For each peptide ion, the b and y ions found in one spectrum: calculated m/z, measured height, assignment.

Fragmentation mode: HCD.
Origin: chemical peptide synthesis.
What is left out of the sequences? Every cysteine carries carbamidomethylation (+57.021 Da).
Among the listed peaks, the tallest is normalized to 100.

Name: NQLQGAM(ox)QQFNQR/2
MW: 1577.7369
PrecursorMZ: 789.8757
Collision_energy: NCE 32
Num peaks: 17
175.119 15 y(1)
243.109 100 b(2)
303.178 9 y(2)
356.193 39 b(3)
417.220 22 y(3)
484.251 5 b(4)
541.273 3 b(5)
564.289 27 y(4)
612.283 6 y(10)^2
668.825 4 y(11)^2
692.347 16 y(5)
820.406 15 y(6)
967.441 11 y(7)
1038.479 10 y(8)
1095.500 50 y(9)
1223.559 27 y(10)
1336.643 16 y(11)

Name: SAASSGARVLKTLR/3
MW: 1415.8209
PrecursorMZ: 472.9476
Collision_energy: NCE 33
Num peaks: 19
159.076 24 b(2)
175.119 4 y(1)
230.114 4 b(3)
288.203 1 y(2)
317.146 1 b(4)
344.672 1 b(8)^2
389.251 1 y(3)
478.822 1 y(8)^2
507.333 6 y(9)^2
517.346 1 y(4)
550.849 17 y(10)^2
594.365 46 y(11)^2
621.862 4 b(13)^2
629.883 100 y(12)^2
665.402 9 y(13)^2
688.337 1 b(8)
729.498 1 y(6)
787.406 1 b(9)
900.490 1 b(10)

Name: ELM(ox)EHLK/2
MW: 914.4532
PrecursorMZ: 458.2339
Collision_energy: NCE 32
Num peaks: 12
147.113 100 y(1)
243.134 13 b(2)
260.197 73 y(2)
337.171 36 y(5)^2
390.169 4 b(3)
393.713 29 y(6)^2
397.256 70 y(3)
526.298 60 y(4)
656.271 19 b(5)
673.334 90 y(5)
769.355 9 b(6)
786.418 9 y(6)

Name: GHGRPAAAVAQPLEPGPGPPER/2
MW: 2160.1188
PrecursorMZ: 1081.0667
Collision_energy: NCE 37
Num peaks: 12
175.119 34 y(1)
195.088 45 b(2)
252.109 14 b(3)
408.210 34 b(4)
806.416 100 y(8)
888.480 15 b(10)
1016.538 12 b(11)
1145.595 25 y(11)
1344.691 15 y(13)
1355.718 58 b(14)
1514.796 13 y(15)
1753.923 41 y(18)

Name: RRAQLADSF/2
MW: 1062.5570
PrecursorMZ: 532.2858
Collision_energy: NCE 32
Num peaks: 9
166.086 7 y(1)
253.118 7 y(2)
256.656 1 b(4)^2
313.210 1 b(2)
348.717 4 b(6)^2
384.247 1 b(3)
406.230 100 b(7)^2
449.746 6 b(8)^2
907.463 1 y(8)

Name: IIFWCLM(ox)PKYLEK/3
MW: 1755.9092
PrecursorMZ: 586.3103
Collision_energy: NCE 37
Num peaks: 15
147.113 37 y(1)
227.175 60 b(2)
276.155 20 y(2)
374.244 3 b(3)
389.229 16 y(6)^2
389.239 16 y(3)
552.303 28 y(4)
599.304 26 y(9)^2
680.398 9 y(5)
692.344 16 y(10)^2
765.878 10 y(11)^2
777.451 100 y(6)
924.486 20 y(7)
1037.570 18 y(8)
1197.601 29 y(9)

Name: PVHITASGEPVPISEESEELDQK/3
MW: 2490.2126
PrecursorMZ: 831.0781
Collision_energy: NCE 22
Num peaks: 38
147.113 2 y(1)
197.128 3 b(2)
275.171 3 y(2)
334.187 1 b(3)
382.208 1 b(8)^2
390.198 6 y(3)
446.730 6 b(9)^2
495.256 40 b(10)^2
503.282 2 y(4)
544.790 16 b(11)^2
548.319 1 b(5)
593.317 7 b(12)^2
597.262 1 y(10)^2
619.356 2 b(6)
632.325 3 y(5)
649.859 4 b(13)^2
702.330 100 y(12)^2
706.388 3 b(7)
757.896 1 b(15)^2
761.368 3 y(6)
763.410 2 b(8)
800.391 7 y(14)^2
822.417 8 b(16)^2
848.400 6 y(7)
865.933 2 b(17)^2
892.452 21 b(9)
930.455 2 b(18)^2
977.442 4 y(8)
989.505 1 b(10)
994.976 2 b(19)^2
1051.518 2 b(20)^2
1088.573 41 b(11)
1106.485 3 y(9)
1109.031 1 b(21)^2
1173.061 1 b(22)^2
1193.517 11 y(10)
1306.601 2 y(11)
1403.654 25 y(12)

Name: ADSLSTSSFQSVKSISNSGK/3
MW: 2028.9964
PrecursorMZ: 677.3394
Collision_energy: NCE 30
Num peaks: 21
147.113 19 y(1)
187.071 19 b(2)
204.134 7 y(2)
274.103 32 b(3)
291.166 7 y(3)
474.219 4 b(5)
492.241 6 y(5)
605.325 5 y(6)
641.344 11 y(12)^2
669.830 4 b(13)^2
684.859 15 y(13)^2
692.357 12 y(7)
728.376 33 y(14)^2
769.888 5 b(15)^2
778.899 45 y(15)^2
813.404 14 b(16)^2
820.452 10 y(8)
822.415 100 y(16)^2
878.957 13 y(17)^2
922.473 9 y(18)^2
1006.553 6 y(10)